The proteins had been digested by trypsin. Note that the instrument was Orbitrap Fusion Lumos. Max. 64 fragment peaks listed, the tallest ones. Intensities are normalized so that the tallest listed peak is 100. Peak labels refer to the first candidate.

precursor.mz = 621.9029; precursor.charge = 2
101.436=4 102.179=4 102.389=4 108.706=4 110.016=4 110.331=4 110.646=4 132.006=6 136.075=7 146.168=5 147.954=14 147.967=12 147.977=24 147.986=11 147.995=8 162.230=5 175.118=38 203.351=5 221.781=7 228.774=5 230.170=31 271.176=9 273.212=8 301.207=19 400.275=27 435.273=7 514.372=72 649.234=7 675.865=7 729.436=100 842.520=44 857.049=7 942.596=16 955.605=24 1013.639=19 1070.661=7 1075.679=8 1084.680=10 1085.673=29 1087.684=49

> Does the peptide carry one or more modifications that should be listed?
Yes, specifically a TMT 6/10/11-plex tag on the N-terminus.

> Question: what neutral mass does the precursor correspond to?
Take the m/z, subtract 1.00728, multiply what remains by 2, and you get 1241.791 Da.

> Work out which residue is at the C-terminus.
R, arginine.

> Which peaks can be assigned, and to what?
y1+ 175.118 | whole tag 230.170 | y2-NH3+ 271.176 | a1+ 273.212 | b1+ 301.207 | b2+ 400.275 | y4+ 514.372 | b5+ 729.436 | b6+ 842.520 | y8+ 942.596 | b7+ 955.605

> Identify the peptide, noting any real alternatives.
(+229.16)-AVITDILLR (0.99)